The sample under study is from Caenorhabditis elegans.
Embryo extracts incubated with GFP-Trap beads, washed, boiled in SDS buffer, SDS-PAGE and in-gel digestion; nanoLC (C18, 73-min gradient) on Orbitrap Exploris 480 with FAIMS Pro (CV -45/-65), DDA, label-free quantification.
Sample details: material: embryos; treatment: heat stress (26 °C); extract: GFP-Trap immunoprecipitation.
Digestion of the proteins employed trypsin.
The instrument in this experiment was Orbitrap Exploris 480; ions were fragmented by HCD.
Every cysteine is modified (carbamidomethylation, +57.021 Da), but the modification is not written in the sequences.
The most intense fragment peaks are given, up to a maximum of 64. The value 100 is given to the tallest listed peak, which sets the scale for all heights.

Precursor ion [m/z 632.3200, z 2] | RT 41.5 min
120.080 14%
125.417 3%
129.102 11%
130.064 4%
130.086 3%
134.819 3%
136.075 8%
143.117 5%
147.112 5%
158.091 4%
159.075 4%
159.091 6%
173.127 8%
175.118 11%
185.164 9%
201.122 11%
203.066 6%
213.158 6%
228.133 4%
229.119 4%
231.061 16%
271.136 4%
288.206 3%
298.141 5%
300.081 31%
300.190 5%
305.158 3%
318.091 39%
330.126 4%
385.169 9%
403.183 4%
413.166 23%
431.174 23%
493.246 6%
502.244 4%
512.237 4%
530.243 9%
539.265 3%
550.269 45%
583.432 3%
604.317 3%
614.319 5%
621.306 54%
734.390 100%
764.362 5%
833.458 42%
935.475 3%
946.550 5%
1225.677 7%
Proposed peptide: DDSLVLAGGNFR [0.99]
Formula: C54H86N16O19
Calculated mass: 1262.6255 Da
Precursor mass error: -0.1 ppm
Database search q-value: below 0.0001
Precursor neutral mass: 1262.625 Da
Residues whose order the peaks leave open: G9-F11
Interpreted peaks: 120.080 imm F, 158.091 y1-NH3, 173.127 internal SL-CO, 175.118 y1, 185.164 internal LV-CO, 201.122 internal SL, 203.066 a2, 213.158 internal LV, 231.061 b2, 300.081 b3-H2O, 300.190 internal SLV, 305.158 y2-NH3, 318.091 b3, 403.183 a4, 413.166 b4-H2O, 431.174 b4, 493.246 y4, 502.244 a5, 512.237 b5-H2O, 530.243 b5, 550.269 y5, 621.306 y6, 734.390 y7, 833.458 y8, 946.550 y9